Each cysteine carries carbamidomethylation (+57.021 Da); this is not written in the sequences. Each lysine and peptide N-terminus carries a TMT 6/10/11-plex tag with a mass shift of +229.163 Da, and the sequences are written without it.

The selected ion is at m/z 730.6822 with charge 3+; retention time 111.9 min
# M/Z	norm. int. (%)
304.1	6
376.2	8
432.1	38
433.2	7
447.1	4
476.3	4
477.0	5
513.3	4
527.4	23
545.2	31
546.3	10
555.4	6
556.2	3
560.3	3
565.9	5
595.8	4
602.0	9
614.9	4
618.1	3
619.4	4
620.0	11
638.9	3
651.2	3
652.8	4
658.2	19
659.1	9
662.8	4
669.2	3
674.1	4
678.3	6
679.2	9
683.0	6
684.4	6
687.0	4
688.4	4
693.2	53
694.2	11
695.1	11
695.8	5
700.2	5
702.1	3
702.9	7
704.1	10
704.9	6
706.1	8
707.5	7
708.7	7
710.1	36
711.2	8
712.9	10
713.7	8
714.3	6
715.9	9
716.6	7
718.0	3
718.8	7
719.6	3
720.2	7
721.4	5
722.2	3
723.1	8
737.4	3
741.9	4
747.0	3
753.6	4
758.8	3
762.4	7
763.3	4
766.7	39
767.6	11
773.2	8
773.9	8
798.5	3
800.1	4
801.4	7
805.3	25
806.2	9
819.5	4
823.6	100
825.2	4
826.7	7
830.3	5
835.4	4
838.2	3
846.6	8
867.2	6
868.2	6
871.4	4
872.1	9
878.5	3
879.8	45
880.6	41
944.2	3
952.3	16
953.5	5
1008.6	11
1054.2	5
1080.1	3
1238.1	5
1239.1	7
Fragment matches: 432.1: y3; 545.2: y4; 658.2: y5; 805.3: y6; 952.3: y7; 867.2: b5; 620.0: b8 2+; 693.2: b9 2+; 766.7: b10 2+; 823.6: b11 2+; 879.8: b12 2+; 1008.6: b14 2+; 433.2: y3 isotope; 546.3: y4 isotope; 659.1: y5 isotope; 806.2: y6 isotope; 953.5: y7 isotope
Candidate peptides:
- TCCTDWGQFFLIQER [confident]
PTMs: only the fixed ones
Calculated monoisotopic mass: 2189.0237 Da
Precursor mass error: +0.5 ppm
Bond coverage: 7 of 14
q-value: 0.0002
Neutral mass: 2189.025 Da
Order not fixed by the main ion series: T1-D5, W6-Q8, Q13-E14

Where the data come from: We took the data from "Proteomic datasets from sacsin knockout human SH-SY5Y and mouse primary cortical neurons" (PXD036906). Source organism: Mus musculus. Digestion of the proteins employed trypsin. The peptide ions were fragmented by CID. MS2 resolution: low (0.5 m/z tolerance).